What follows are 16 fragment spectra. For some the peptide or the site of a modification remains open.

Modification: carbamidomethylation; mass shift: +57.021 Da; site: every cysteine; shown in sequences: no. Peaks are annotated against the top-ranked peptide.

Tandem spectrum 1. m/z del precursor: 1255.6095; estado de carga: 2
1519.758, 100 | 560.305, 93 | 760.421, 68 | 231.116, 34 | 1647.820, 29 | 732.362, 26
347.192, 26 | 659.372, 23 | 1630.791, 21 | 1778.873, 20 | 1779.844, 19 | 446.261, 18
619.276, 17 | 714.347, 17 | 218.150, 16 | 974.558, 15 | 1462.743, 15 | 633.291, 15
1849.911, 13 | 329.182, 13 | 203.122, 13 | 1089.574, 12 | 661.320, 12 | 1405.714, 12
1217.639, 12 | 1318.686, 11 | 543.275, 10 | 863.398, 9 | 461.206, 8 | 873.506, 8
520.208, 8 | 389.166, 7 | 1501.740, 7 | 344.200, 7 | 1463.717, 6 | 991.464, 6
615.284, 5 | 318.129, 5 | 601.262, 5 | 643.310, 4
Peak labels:
y2	218.15
y3	347.19
y4	446.26
y5	560.31
y6	659.37
y7	760.42
y8	873.51
y9	974.56
y10	1089.57
y11	1217.64
y12	1318.69
y13	1405.71
y14	1462.74
y15	1519.76
y16	1647.82
y17	1778.87
y18	1849.91
b2	231.12
b3	344.20
b6	661.32
b7	732.36
b8	863.40
b9	991.46
y3-H2O	329.18
y5-NH3	543.28
y15-H2O	1501.74
y16-NH3	1630.79
b6-H2O	643.31
b7-H2O	714.35
a2	203.12
internal TDT	318.13
internal TDTA	389.17
internal MITD	461.21
Peptide: VMITDTAMQGGSTQDTITVNVEAK
Est. probability: 99%

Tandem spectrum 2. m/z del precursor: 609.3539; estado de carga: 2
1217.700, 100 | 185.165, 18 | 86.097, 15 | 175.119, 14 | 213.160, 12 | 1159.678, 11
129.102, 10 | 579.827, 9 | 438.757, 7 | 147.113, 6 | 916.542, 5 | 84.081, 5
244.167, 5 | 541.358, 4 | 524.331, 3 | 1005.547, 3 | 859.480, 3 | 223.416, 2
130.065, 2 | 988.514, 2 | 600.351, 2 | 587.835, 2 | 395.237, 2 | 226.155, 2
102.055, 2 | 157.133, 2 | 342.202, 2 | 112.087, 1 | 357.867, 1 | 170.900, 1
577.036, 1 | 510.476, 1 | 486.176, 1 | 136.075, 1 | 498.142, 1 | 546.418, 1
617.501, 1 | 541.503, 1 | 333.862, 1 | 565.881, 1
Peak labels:
y1	175.12
y4	541.36
y6^2+	395.24
y7^2+	438.76
y8	1005.55
b2	213.16
b3	342.20
y4-NH3	524.33
y7-NH3	859.48
y8-NH3	988.51
a2	185.17
precursor-H2O^2+	600.35
precursor	1217.70
Imm-L/I	86.10
Imm-E	102.06
Imm-R-NH3	112.09
Peptide: VLESTFPLRR
Est. probability: 99%

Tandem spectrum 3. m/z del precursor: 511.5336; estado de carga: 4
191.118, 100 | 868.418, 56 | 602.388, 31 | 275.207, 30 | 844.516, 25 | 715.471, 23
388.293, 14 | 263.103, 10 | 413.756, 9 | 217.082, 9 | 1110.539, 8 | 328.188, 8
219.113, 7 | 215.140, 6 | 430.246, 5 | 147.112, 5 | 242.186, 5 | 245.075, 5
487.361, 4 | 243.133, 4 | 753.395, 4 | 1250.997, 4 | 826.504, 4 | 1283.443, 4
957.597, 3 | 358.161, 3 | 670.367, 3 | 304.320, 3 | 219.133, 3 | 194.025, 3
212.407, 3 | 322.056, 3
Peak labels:
y1	147.11
y2	275.21
y3	388.29
y4	487.36
y5	602.39
y6	715.47
y7	844.52
y8	957.60
b2	219.11
y7-H2O	826.50
y7-H2O^2+	413.76
a2	191.12
internal LE-CO	215.14
internal DE-CO	217.08
internal IK	242.19
internal LE	243.13
internal DE	245.08
internal FD	263.10
internal IDV	328.19
internal EID	358.16
Peptide: AFDEQRPLEIEIDVIKK
Est. probability: 99%

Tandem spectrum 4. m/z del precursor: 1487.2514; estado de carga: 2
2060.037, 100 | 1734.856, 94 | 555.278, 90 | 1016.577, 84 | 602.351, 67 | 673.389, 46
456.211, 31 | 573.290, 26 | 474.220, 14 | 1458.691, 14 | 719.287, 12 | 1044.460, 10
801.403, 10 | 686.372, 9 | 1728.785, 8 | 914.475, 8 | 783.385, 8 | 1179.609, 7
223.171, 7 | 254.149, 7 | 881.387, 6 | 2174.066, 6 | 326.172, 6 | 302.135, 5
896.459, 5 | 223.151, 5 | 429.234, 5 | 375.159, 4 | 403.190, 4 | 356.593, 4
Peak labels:
y6	602.35
y7	673.39
y10	1016.58
y16	1734.86
y19	2060.04
b3	302.14
b5	474.22
b6	573.29
b7	686.37
b8	801.40
b9	914.48
b5-H2O	456.21
b6-H2O	555.28
b8-H2O	783.39
internal DIP	326.17
internal TVID	429.23
internal PDEDVY	719.29
Peptide: SDVATVIDIPIDPDEDVYPFVAPGTSLK
Est. probability: 90%

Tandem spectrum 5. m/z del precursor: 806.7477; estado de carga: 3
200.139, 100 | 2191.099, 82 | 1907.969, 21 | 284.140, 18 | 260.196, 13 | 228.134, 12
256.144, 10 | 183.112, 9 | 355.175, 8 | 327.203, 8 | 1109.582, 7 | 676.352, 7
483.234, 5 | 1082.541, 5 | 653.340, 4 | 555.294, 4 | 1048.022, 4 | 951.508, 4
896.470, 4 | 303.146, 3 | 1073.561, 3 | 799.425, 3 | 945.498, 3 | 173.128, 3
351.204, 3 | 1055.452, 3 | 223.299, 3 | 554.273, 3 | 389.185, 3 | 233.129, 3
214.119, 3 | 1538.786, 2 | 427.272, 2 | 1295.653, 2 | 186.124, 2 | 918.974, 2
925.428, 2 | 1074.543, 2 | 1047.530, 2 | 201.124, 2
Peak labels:
y2	260.20
y6	676.35
y8	951.51
y10	1109.58
y10^2+	555.29
y12	1295.65
y14	1538.79
y17^2+	918.97
y18	1907.97
y19^2+	1047.53
y20	2191.10
b2	228.13
a2	200.14
internal PW-CO	256.14
internal PW	284.14
internal PWA	355.18
internal PWAQ	483.23
internal PWAQA	554.27
internal PWAQAV	653.34
Peptide: NIPWAQAVKDADGTFKSAEELK
Est. probability: 90%

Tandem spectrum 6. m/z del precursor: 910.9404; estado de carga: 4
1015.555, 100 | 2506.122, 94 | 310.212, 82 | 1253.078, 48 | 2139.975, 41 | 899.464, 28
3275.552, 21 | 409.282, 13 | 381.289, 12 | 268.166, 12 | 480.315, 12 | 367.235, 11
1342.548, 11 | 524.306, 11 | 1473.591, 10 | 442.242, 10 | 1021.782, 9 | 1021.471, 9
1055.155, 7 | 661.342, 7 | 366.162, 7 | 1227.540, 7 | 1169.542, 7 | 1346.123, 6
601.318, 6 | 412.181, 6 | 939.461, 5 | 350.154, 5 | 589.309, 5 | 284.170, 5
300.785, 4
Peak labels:
y2	284.17
y4	442.24
y5	589.31
y10	1227.54
y11	1342.55
y12	1473.59
y18	2139.98
y21^2+	1253.08
y23^2+	1346.12
y27^3+	1021.47
b3	268.17
b4	367.24
b5	480.32
internal IPV	310.21
internal FMA	350.15
internal PHM	366.16
internal PVLV	409.28
internal PVLVD	524.31
Peptide: GIPVLVDGAQSVPHMPVDVQKMDCEFMAFSAHK
Est. probability: 90%

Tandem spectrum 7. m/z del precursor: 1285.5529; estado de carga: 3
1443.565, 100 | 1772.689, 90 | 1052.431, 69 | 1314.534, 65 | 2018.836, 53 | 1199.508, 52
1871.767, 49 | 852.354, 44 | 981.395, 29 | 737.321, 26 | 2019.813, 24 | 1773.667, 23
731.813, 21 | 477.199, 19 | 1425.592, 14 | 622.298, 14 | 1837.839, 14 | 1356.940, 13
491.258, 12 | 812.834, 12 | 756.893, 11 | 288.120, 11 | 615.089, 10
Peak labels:
y5	491.26
y6	622.30
y7	737.32
y8	852.35
y9	981.40
y10	1052.43
y11	1199.51
y12	1314.53
y13	1443.57
y16	1772.69
y17	1871.77
y18	2018.84
b15^2+	812.83
internal FVDD	477.20
Peptide: NIADSKNDNGTDSEYVIFVDDVEDFAEDDMGSATR
Est. probability: 90%

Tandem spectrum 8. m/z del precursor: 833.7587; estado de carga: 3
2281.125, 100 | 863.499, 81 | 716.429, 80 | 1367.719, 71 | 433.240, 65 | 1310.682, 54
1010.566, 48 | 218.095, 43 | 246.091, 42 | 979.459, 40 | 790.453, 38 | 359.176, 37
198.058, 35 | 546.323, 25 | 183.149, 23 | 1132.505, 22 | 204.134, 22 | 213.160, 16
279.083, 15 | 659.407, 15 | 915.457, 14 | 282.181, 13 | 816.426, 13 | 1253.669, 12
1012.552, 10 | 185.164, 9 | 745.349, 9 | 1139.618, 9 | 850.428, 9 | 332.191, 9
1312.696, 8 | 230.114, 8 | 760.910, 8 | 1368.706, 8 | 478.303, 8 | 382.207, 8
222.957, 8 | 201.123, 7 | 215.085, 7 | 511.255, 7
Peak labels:
y2	204.13
y3	332.19
y4	433.24
y5	546.32
y6	659.41
y7	716.43
y8	863.50
y9	1010.57
y10	1139.62
y12	1310.68
y14^2+	760.91
b2	279.08
b8	979.46
b13^2+	745.35
y15-H2O^2+	816.43
b2-CH4SO	215.09
b8-CH4SO	915.46
internal SI	201.12
internal TQ	230.11
internal PLGN	382.21
Peptide: M[+15.9949]MKDKSIEPLGNEFFGLITQGK
Est. probability: 60%
Alternative assignments: MM[+15.9949]KDKSIEPLGNEFFGLITQGK, probability 40%
The site of the modification is ambiguous.

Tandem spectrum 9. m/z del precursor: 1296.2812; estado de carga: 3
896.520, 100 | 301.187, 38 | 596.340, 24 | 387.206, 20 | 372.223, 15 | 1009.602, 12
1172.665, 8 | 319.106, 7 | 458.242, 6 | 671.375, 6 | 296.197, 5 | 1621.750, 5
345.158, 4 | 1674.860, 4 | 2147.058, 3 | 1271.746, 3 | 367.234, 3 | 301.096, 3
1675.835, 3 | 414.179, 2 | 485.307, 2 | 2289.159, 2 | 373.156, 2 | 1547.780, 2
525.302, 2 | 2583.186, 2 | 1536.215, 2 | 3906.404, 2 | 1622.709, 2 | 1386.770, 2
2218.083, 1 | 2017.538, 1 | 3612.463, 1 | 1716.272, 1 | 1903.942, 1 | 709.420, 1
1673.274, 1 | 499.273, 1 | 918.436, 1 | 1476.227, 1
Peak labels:
y3	301.19
y4	372.22
y5	485.31
y7	671.38
y9	896.52
y10	1009.60
y11	1172.67
y12	1271.75
y13	1386.77
y15	1674.86
b3	387.21
b4	458.24
b9	918.44
y6-H2O	596.34
internal CAS-H2O	301.10
internal CAS	319.11
internal ICA	345.16
internal PKGEI	525.30
Peptide: IICASTGNTSASAAMYAANEDIQCDVYIPKGEIAPGK
Est. probability: 90%

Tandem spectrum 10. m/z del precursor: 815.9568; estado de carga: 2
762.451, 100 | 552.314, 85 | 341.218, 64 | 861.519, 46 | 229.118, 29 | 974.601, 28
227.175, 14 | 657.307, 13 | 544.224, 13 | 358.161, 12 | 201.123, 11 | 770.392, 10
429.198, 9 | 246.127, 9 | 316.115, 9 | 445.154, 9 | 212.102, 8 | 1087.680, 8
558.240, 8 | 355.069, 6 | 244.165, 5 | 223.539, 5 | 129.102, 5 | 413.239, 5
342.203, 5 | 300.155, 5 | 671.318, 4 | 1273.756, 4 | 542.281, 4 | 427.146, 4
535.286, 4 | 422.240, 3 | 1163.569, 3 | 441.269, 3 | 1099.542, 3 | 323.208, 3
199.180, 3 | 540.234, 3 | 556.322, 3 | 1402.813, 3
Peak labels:
y2	244.17
y3	341.22
y5	552.31
y7	762.45
y8	861.52
y9	974.60
y10	1087.68
y12	1273.76
b2	229.12
b3	358.16
b4	429.20
b5	544.22
b6	657.31
b7	770.39
y1-H2O	129.10
y3-H2O	323.21
y5-NH3	535.29
a2	201.12
internal LL-CO	199.18
internal PN	212.10
internal LL	227.18
internal ADL	300.16
internal EAD	316.12
internal DLL	342.20
internal ADLL	413.24
internal PIPN	422.24
internal DLLV	441.27
internal EEAD	445.15
Peptide: VEEADLLVPIPNPPK
Est. probability: 99%

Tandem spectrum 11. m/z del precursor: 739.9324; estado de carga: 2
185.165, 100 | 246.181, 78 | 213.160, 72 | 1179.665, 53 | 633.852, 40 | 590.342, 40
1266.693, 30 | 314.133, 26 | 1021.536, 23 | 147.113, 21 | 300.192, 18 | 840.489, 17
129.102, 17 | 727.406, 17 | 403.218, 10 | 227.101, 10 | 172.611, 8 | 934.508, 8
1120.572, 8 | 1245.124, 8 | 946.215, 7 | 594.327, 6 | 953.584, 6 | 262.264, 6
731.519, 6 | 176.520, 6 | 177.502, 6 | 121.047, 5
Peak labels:
y1	147.11
y2	246.18
y5	590.34
y6	727.41
y7	840.49
y8	953.58
y10	1179.67
y11	1266.69
y11^2+	633.85
b2	213.16
b3	300.19
y1-H2O	129.10
a2	185.17
internal PE	227.10
internal SPE	314.13
Peptide: IVSPEILHKTDVK
Est. probability: 99%

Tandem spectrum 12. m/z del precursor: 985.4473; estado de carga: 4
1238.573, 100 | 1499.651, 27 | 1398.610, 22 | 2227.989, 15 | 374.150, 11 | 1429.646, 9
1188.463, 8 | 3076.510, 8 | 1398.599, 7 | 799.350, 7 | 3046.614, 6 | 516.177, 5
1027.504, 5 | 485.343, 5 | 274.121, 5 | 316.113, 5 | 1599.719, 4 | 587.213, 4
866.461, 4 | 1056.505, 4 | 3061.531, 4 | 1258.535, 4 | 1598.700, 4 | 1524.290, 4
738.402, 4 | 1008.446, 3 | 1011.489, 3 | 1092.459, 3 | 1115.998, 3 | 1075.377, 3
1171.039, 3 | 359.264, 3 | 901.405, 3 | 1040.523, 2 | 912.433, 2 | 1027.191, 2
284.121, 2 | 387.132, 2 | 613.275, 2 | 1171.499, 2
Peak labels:
y3	359.26
y6	738.40
y8	866.46
y11	1238.57
y12	1398.60
y13	1499.65
y14	1598.70
b3	374.15
b9	1075.38
b10	1188.46
b12	1429.65
b20	2227.99
b21^2+	1171.04
internal PAD	284.12
internal DAE	316.11
internal CPE	387.13
Peptide: VNCPECDAEIKIPADSIEGEIVTCPDCGASYELVK
Est. probability: 90%

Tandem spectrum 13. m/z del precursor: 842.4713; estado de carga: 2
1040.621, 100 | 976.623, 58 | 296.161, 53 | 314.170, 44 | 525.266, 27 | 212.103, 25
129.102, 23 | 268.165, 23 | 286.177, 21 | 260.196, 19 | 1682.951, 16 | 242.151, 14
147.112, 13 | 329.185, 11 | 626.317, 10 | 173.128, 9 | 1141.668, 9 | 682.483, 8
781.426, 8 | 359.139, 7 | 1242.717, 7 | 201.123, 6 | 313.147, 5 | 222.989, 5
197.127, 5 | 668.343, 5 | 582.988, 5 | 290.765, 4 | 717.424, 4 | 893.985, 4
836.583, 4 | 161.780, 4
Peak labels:
y1	147.11
y2	260.20
y6	682.48
y10	1040.62
y11	1141.67
y12	1242.72
b3	314.17
y1-H2O	129.10
y10-CH4SO	976.62
b3-H2O	296.16
b5-H2O	525.27
b6-H2O	626.32
a3	286.18
internal SI-CO	173.13
internal PV	197.13
internal SI	201.12
internal PGG	212.10
internal IQ	242.15
internal TPGG	313.15
internal PGGM[+15.9949]	359.14
Peptide: [+42.0106]-ASIQTTPGGM[+15.9949]PVLILK
Est. probability: 90%

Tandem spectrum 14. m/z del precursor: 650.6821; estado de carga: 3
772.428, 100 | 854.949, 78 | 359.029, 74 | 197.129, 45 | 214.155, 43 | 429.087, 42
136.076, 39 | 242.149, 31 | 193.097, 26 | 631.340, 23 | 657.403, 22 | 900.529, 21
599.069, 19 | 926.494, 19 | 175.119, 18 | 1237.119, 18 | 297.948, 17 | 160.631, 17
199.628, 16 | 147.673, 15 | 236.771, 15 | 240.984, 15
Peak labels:
y1	175.12
y7	657.40
y8	772.43
y9	900.53
y12^2+	631.34
y16^2+	854.95
b2	242.15
a2	214.16
Imm-Y	136.08
Peptide: QIGYNLSHHKDAGGAIIR
Est. probability: 90%

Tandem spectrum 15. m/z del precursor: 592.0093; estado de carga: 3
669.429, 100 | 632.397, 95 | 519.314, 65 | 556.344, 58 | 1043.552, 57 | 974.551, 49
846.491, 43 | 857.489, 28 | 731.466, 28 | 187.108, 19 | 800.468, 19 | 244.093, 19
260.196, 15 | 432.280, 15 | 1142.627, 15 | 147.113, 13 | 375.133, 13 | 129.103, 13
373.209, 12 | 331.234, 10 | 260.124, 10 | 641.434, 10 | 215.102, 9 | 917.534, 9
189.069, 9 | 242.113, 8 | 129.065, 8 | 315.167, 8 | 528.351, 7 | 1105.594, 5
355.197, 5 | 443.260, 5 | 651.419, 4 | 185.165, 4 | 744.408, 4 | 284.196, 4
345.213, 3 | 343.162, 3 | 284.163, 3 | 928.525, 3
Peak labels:
y1	147.11
y2	260.20
y3	331.23
y4	432.28
y5	519.31
y6	632.40
y7	731.47
y8	846.49
y9	917.53
y10	974.55
y11	1105.59
b5	443.26
b6	556.34
b7	669.43
b8	800.47
b9	857.49
b10	928.53
b11	1043.55
b12	1142.63
y1-H2O	129.10
b7-H2O	651.42
a6	528.35
a7	641.43
internal GA	129.07
internal DV-CO	187.11
internal MG	189.07
internal DV	215.10
internal STA-H2O	242.11
internal GAD	244.09
internal STA	260.12
internal LGL	284.20
internal GSLG	315.17
internal GADV	343.16
internal ISTA	373.21
internal MGAD	375.13
Peptide: KGSLGLLMGADVISTALK
Est. probability: 99%

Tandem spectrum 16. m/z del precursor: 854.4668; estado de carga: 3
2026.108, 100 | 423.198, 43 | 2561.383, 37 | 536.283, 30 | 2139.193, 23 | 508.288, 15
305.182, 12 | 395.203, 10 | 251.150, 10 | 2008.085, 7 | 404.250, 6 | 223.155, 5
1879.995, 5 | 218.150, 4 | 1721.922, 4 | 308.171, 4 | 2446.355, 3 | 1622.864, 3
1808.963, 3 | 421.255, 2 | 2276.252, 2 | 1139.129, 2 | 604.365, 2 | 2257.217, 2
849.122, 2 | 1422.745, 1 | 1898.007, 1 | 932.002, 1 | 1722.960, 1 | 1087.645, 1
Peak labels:
y2	218.15
y3	305.18
y4	404.25
y6	604.37
y10	1087.65
y18	2026.11
y19	2139.19
y20	2276.25
y22	2446.36
b4	423.20
b5	536.28
b20	2257.22
y18-H2O	2008.09
a4	395.20
a5	508.29
precursor	2561.38
internal LH-CO	223.16
internal LH	251.15
internal GLH	308.17
internal GLHL	421.26
Peptide: DGLHLPANYHLKDRDVLSIVSAK
Est. probability: 90%

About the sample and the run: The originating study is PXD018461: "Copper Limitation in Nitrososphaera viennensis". The sample was obtained from Nitrososphaera viennensis EN76. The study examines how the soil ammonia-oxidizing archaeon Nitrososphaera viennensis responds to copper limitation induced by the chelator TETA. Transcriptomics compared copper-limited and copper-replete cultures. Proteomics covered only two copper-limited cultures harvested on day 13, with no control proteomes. Digestion: trypsin. Instrument of acquisition: Q Exactive Plus. Where isotope peaks gave a fragment's charge, it was converted to its singly charged m/z.